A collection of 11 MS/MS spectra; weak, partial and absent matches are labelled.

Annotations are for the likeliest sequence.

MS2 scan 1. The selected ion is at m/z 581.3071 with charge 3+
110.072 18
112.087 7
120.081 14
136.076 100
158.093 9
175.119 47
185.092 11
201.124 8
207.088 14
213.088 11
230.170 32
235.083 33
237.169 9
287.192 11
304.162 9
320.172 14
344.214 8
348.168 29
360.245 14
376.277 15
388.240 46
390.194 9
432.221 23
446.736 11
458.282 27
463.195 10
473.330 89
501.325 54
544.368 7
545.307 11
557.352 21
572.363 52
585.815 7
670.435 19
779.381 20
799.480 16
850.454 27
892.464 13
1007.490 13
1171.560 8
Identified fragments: 175.119 y1+ +R; 304.162 y2+ +E; 432.221 y3+ +Q; 545.307 y4+ +I; 779.381 y6+ +D[Dehydrated]H; 390.194 y6++; 892.464 y7+ +I; 446.736 y7++; 1007.490 y8+ +D; 287.192 b1+ +[TMT6plex]-G; 388.240 b2+ +T; 501.325 b3+ +I; 572.363 b4+ +A; 850.454 b6+ +YD; 158.093 y1-NH3+; 360.245 a2+; 473.330 a3+; 544.368 a4+; 207.088 int. D[Dehydrated]H-CO; 235.083 int. D[Dehydrated]H; 348.168 int. ID[Dehydrated]H; 463.195 int. DID[Dehydrated]H; 110.072 immonium H; 112.087 immonium R-NH3; 136.076 immonium Y; 230.170 intact tag
Proposed peptide: [TMT6plex]-GTIAYDID[Dehydrated]HIQER (strong)
PTMs: a TMT 6/10/11-plex tag on the N-terminus and dehydration on D8
Matched intensity: 79%
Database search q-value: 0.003
Measured neutral mass: 1740.899 Da

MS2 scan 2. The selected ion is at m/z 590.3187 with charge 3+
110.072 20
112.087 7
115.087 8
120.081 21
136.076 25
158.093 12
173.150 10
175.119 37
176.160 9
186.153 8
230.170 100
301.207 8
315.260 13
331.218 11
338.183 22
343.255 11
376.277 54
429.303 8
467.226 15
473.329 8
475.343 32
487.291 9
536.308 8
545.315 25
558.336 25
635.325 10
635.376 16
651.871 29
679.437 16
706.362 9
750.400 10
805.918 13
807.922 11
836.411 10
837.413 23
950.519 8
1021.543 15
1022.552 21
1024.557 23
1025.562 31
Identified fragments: 175.119 y1+ +R; 338.183 y2+ +Y; 467.226 y3+ +E; 487.291 b4++; 651.871 b7++ +LTD; 158.093 y1-NH3+; 112.087 immonium R-NH3; 136.076 immonium Y; 230.170 intact tag
Proposed peptide: [TMT6plex]-K[TMT6plex]Q[Deamidated]EQLTDEYR (very weak) or [TMT6plex]-K[TMT6plex]QEQ[Deamidated]LTDEYR (very weak)
Measured neutral mass: 1767.934 Da

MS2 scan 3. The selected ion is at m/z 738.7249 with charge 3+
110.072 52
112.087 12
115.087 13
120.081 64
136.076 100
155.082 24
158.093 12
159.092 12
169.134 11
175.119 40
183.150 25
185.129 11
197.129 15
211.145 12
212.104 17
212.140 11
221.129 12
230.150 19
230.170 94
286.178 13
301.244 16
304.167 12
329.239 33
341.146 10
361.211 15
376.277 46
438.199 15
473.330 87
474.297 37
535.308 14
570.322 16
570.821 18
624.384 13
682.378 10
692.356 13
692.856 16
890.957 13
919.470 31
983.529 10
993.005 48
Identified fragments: 175.119 y1+ +R; 983.529 y8+; 570.322 y9++ +R; 692.356 y11++ +ED; 158.093 y1-NH3+; 112.087 immonium R-NH3; 120.081 immonium F; 136.076 immonium Y; 230.170 intact tag; 570.821 y9++ isotope; 692.856 y11++ isotope
Proposed peptide: [TMT6plex]-FGPLADEDRIFTNLYGR with an M+1 precursor (moderate)
Measured neutral mass: 2213.153 Da (M+1 peak)

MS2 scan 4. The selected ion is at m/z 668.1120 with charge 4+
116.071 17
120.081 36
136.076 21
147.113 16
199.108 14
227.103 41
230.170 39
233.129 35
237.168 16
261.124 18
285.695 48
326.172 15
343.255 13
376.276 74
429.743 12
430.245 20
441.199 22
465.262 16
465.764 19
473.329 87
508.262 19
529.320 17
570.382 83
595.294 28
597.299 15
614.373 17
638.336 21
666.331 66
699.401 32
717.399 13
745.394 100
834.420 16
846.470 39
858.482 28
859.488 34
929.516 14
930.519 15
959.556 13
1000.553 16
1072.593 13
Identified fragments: 376.276 y1+ +K[TMT6plex]; 473.329 y2+ +P; 237.168 y2++; 570.382 y3+ +P; 285.695 y3++; 343.255 b1+ +[TMT6plex]-L; 529.320 b3+ +AD; 745.394 b5+ +SE; 858.482 b6+ +I; 929.516 b7+ +A; 1000.553 b8+ +A; 717.399 a5+; 199.108 int. EP-CO; 227.103 int. EP; 326.172 int. PEV; 441.199 int. PEVD; 230.170 intact tag; 859.488 b6+ isotope; 930.519 b7+ isotope
Proposed peptide: [TMT6plex]-LADSEIAAALDEPEVDEVPPK[TMT6plex] with an M+3 precursor (strong)
PTMs: a TMT 6/10/11-plex tag on the N-terminus and a TMT 6/10/11-plex tag on K21
Matched intensity: 59%
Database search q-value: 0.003
Measured neutral mass: 2668.419 Da (M+3 peak)

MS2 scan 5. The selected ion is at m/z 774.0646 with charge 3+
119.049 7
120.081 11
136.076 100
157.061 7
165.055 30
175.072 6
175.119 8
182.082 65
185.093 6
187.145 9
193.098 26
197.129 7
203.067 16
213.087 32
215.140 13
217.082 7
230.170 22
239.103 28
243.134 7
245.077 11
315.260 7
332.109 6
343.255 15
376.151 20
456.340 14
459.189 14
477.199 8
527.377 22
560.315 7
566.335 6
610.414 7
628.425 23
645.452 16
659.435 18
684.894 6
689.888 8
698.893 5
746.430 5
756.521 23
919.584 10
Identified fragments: 182.082 y1+ +Y; 239.103 y2+ +G; 756.521 b5+; 919.584 b6+ +Y; 566.335 b8++ +PD; 332.109 int. SDE; 376.151 int. YPD; 477.199 int. PDYT; 136.076 immonium Y; 230.170 intact tag
Proposed peptide: ILATK[TMT6plex]YPDYTIEISDEGY (strong)
PTMs: a TMT 6/10/11-plex tag on K5
Matched intensity: 44%
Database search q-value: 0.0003
Measured neutral mass: 2319.172 Da

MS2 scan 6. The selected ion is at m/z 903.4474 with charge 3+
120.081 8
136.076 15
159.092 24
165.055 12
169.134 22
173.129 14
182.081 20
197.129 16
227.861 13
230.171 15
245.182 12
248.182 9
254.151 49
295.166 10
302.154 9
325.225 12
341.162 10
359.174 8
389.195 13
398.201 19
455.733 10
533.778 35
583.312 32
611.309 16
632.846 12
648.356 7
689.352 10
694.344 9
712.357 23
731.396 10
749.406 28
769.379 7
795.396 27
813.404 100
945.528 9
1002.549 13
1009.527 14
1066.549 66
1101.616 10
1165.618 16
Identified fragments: 182.081 y1+ +Y; 295.166 y2+ +L; 611.309 b3+ +[TMT6plex]-M[Oxidation]YA; 712.357 b4+ +T; 813.404 b5+ +T; 1009.527 b7+ +PV; 1066.549 b8+ +G; 1165.618 b9+ +V; 648.356 b4-CH4SO+; 694.344 b4-H2O+; 749.406 b5-CH4SO+; 795.396 b5-H2O+; 945.528 b7-CH4SO+; 1002.549 b8-CH4SO+; 1101.616 b9-CH4SO+; 583.312 a3+; 169.134 int. PV-CO; 197.129 int. PV; 254.151 int. PVG; 302.154 int. MGL; 341.162 int. AWT-H2O; 359.174 int. AWT; 136.076 immonium Y; 159.092 immonium W; 230.171 intact tag
Proposed peptide: [TMT6plex]-M[Oxidation]YATTPVGVVMGLAWTAMGGSSLY (strong)
PTMs: a TMT 6/10/11-plex tag on the N-terminus and oxidation on M1
Matched intensity: 75%
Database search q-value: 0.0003
Measured neutral mass: 2707.320 Da

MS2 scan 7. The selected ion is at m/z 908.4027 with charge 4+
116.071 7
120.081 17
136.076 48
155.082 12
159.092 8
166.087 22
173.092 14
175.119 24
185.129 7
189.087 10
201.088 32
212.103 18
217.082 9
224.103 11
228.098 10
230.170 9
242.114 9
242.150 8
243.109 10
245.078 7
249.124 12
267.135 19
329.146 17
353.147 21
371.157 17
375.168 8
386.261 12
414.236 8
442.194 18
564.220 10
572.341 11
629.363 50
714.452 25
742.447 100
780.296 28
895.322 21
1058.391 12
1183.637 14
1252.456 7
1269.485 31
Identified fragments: 175.119 y1+ +R; 564.220 y4+ +C[Carbamidomethyl]ND; 780.296 y6+ +SE; 895.322 y7+ +D; 1058.391 y8+ +Y; 1269.485 y10+ +PN; 386.261 b2+ +[TMT6plex]-GV; 572.341 b3+ +W; 629.363 b4+ +G; 742.447 b5+ +L; 1183.637 b10+; 1252.456 y10-NH3+; 714.452 a5+; 155.082 int. PG; 173.092 int. EA-CO; 185.129 int. AL; 189.087 int. SE-CO; 201.088 int. EA; 212.103 int. PN; 217.082 int. SE; 224.103 int. PGS-H2O; 242.114 int. PGS; 245.078 int. ED; 371.157 int. PGSE; 375.168 int. PNY; 442.194 int. PGSEA; 136.076 immonium Y; 159.092 immonium W; 230.170 intact tag
Proposed peptide: [TMT6plex]-GVWGLPGSEALAEVYEDENDPNYDSEC[Carbamidomethyl]NDR with an M+1 precursor (strong)
PTMs: a TMT 6/10/11-plex tag on the N-terminus and carbamidomethylation on C27
Matched intensity: 79%
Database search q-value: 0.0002
Measured neutral mass: 3629.582 Da (M+1 peak)

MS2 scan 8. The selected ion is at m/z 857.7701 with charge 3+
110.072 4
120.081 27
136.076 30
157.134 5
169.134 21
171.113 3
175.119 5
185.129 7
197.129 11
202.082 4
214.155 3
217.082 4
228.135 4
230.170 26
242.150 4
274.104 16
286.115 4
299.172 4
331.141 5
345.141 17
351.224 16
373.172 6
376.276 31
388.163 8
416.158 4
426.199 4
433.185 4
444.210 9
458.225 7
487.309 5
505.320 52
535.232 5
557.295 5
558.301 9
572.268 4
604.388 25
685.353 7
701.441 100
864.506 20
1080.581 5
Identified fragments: 376.276 y1+ +K[TMT6plex]; 505.320 y2+ +E; 604.388 y3+ +V; 701.441 y4+ +P; 351.224 y4++; 864.506 y5+ +Y; 1080.581 y7+ +SE; 185.129 b2+ +IA; 458.225 b5+ +SDA; 557.295 b6+ +V; 685.353 b7+ +Q; 487.309 y2-H2O+; 157.134 a2+; 169.134 int. PV-CO; 171.113 int. AV; 197.129 int. PV; 202.082 int. NS; 214.155 int. QI-CO; 217.082 int. SE; 228.135 int. VQ; 242.150 int. QI; 274.104 int. ASD; 286.115 int. GGNG; 299.172 int. AVQ; 345.141 int. ASDA; 373.172 int. SDAV; 433.185 int. NGFN; 120.081 immonium F; 136.076 immonium Y; 230.170 intact tag
Proposed peptide: IASDAVQIFGGNGFNSEYPVEK[TMT6plex] (strong)
PTMs: a TMT 6/10/11-plex tag on K22
Matched intensity: 89%
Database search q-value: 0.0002
Measured neutral mass: 2570.288 Da

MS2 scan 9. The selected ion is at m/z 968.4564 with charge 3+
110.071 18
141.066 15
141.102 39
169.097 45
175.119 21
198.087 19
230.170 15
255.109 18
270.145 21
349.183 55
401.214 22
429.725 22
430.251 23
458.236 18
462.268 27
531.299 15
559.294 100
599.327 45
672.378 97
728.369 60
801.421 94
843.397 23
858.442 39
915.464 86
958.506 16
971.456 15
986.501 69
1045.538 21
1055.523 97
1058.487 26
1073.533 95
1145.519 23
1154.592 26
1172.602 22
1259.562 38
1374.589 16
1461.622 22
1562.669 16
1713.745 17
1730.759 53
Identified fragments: 175.119 y1+ +R; 349.183 y3+ +SS; 462.268 y4+ +I; 599.327 y5+ +H; 728.369 y6+ +E; 843.397 y7+ +D; 971.456 y8+ +Q; 1058.487 y9+ +S; 1145.519 y10+ +S; 1259.562 y11+ +N; 1374.589 y12+ +D; 1461.622 y13+ +S; 1562.669 y14+ +T; 1730.759 y16+ +PA; 430.251 b2+ +[TMT6plex]-AE; 559.294 b3+ +E; 672.378 b4+ +I; 801.421 b5+ +E; 858.442 b6+ +G; 915.464 b7+ +G; 986.501 b8+ +A; 1073.533 b9+ +S; 1172.602 b10+ +V; 1713.745 y16-NH3+; 1055.523 b9-H2O+; 1154.592 b10-H2O+; 531.299 a3+; 958.506 a8+; 1045.538 a9+; 141.102 int. PA-CO; 169.097 int. PA; 270.145 int. PAT; 110.071 immonium H; 230.170 intact tag
Proposed peptide: [TMT6plex]-AEEIEGGASVPATSDNSSQDEHISSR with an M+1 precursor (very strong)
PTMs: a TMT 6/10/11-plex tag on the N-terminus
Matched intensity: 92%
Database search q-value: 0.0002
Measured neutral mass: 2902.347 Da (M+1 peak)

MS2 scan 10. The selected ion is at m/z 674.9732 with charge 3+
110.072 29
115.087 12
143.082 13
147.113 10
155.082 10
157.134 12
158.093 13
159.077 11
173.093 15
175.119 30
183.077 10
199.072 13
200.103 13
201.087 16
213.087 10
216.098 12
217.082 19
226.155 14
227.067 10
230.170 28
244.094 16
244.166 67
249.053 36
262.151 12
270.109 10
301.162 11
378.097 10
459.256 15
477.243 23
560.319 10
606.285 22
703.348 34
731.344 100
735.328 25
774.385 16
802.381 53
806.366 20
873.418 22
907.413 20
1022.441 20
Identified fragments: 175.119 y1+ +R; 262.151 y2+ +S; 477.243 y4+ +SQ; 606.285 y5+ +E; 735.328 y6+ +E; 806.366 y7+ +A; 907.413 y8+ +T; 1022.441 y9+ +D; 731.344 b5+; 802.381 b6+ +A; 873.418 b7+ +A; 158.093 y1-NH3+; 703.348 a5+; 774.385 a6+; 115.087 int. AA-CO; 143.082 int. AA; 155.082 int. TA-H2O; 173.093 int. TA; 183.077 int. EA-H2O; 199.072 int. N[Ammonia-loss]T; 200.103 int. AQ; 201.087 int. EA; 216.098 int. SQ; 217.082 int. DT; 244.094 int. QD; 230.170 intact tag
Proposed peptide: [TMT6plex]-SSN[Ammonia-loss]TEAAQDTAEESQSR (moderate)
Measured neutral mass: 2021.898 Da

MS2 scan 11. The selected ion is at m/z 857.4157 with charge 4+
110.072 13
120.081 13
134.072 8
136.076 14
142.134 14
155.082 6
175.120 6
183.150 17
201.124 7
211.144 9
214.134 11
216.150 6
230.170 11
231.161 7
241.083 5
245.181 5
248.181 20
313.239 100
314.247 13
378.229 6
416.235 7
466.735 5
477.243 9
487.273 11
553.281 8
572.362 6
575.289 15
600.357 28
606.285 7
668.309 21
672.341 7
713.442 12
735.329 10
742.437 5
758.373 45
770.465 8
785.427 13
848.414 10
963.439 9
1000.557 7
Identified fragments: 175.120 y1+ +R; 477.243 y4+ +SNT; 606.285 y5+ +E; 735.329 y6+ +E; 848.414 y7+ +L; 963.439 y8+ +D; 416.235 b2+ +[TMT6plex]-AD; 487.273 b3+ +A; 600.357 b4+ +L; 713.442 b5+ +L; 770.465 b6+ +G; 1000.557 b8+ +TE; 572.362 a4+; 110.072 immonium H; 120.081 immonium F; 136.076 immonium Y; 230.170 intact tag
Proposed peptide: [TMT6plex]-ADALLGTEMYDDAIHSFQAALDLEESNTR with an M+1 precursor (strong)
PTMs: a TMT 6/10/11-plex tag on the N-terminus
Matched intensity: 34%
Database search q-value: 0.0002
Measured neutral mass: 3425.634 Da (M+1 peak)

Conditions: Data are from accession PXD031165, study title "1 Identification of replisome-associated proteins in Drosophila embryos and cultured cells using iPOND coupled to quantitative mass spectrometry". Origin (species): Drosophila melanogaster. The sample: extract: iPOND streptavidin pull-down of EdU-labelled nascent chromatin; multiplexed conditions: EdU pulse and thymidine chase replicates. Digestion: trypsin. Precursors were fragmented using HCD.